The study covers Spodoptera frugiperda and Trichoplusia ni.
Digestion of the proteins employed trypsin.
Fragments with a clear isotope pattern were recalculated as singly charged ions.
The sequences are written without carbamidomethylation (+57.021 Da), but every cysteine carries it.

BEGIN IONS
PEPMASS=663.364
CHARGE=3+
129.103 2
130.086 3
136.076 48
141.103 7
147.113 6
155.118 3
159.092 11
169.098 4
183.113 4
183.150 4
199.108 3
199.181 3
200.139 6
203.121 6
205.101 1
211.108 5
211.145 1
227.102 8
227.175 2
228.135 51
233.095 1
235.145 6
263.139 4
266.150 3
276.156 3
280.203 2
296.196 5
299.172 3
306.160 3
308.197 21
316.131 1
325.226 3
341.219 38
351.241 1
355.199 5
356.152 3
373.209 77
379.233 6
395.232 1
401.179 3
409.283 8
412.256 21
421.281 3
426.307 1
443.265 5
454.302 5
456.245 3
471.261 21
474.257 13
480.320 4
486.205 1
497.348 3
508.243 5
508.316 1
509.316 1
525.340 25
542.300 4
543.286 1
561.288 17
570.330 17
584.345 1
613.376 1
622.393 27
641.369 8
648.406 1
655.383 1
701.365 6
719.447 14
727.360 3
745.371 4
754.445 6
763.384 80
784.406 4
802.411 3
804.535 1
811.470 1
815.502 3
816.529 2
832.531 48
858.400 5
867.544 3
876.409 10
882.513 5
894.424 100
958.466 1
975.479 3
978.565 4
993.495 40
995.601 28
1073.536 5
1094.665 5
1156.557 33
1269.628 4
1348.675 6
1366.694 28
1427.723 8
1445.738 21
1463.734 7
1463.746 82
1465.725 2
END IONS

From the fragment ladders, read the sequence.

The precursor ion (m/z 663.364, charge 3+) has a neutral mass of 1987.070 Da.

y series from the C-terminal end, starting value H2O + H+ (19.018):
y1 147.113: +128.095 = K
y2 276.156: +129.043 = E
y3 373.209: +97.053 = P
y4 474.257: +101.048 = T
y5 561.288: +87.031 = S
y7 763.384: +202.096 = tentatively A + M, or T + T, order unknown
y8 894.424: +131.040 = M
y9 993.495: +99.071 = V
y10 1156.557: +163.062 = Y
y12 1366.694: +210.137 = tentatively L/I + P, order unknown
y13 1463.746: +97.052 = P
The gap from the last y ion to the whole peptide (MH+) is 524.33, which corresponds to a stretch of undetermined residues

b-ion series, N-terminus onward, starting at 1.007 (a proton):
b2 228.135: +227.128 = tentatively A + R, or L/I + N, or Q + V, order unknown
b3 341.219: +113.084 = L/I
b4 454.302: +113.083 = L/I
b5 525.340: +71.038 = A
b6 622.393: +97.053 = P
b7 719.447: +97.054 = P
b8 832.531: +113.084 = L/I
b9 995.601: +163.070 = Y
b10 1094.665: +99.064 = V

Sequence with mass gaps: <gap 227.128>LLAPPLYVM<gap 202.096>STPEK. Each L may be isoleucine.

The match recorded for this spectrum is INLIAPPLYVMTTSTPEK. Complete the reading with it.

IN weighs 227.127, for the gap of 227.128.
TT weighs 202.095, for the gap of 202.096.
Total: 1987.070 Da calculated, 1987.070 Da from the precursor.

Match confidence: near certain, 99%
Marked peaks: 129.103 = y(1)-H2O; 130.086 = y(1)-NH3; 136.076 = imm(Y); 141.103 = internal AP-CO; 147.113 = y(1); 169.098 = internal AP; 183.150 = internal PL-CO; 199.108 = internal TP; 199.181 = internal LI-CO; 200.139 = a(2); 205.101 = internal MT-CO; 211.108 = b(2)-NH3; 211.145 = internal PL; 227.102 = internal PE; 227.175 = internal LI; 228.135 = b(2); 233.095 = internal MT; 235.145 = internal YV-CO; 263.139 = internal YV; 266.150 = internal APP; 276.156 = y(2); 308.197 = internal PPL; 341.219 = b(3); 355.199 = y(3)-H2O; 373.209 = y(3); 379.233 = internal IAPP; 412.256 = internal NLIA; 426.307 = a(4); 454.302 = b(4); 456.245 = y(4)-H2O; 471.261 = internal PPLY; 474.257 = y(4); 497.348 = a(5); 508.316 = b(5)-NH3; 525.340 = b(5); 561.288 = y(5); 570.330 = internal PPLYV; 622.393 = b(6); 719.447 = b(7); 745.371 = y(7)-H2O; 763.384 = y(7); 804.535 = a(8); 815.502 = b(8)-NH3; 832.531 = b(8); 876.409 = y(8)-H2O; 894.424 = y(8); 975.479 = y(9)-H2O; 978.565 = b(9)-NH3; 993.495 = y(9); 995.601 = b(9); 1094.665 = b(10); 1156.557 = y(10); 1348.675 = y(12)-H2O; 1366.694 = y(12); 1445.738 = y(13)-H2O; 1463.746 = y(13)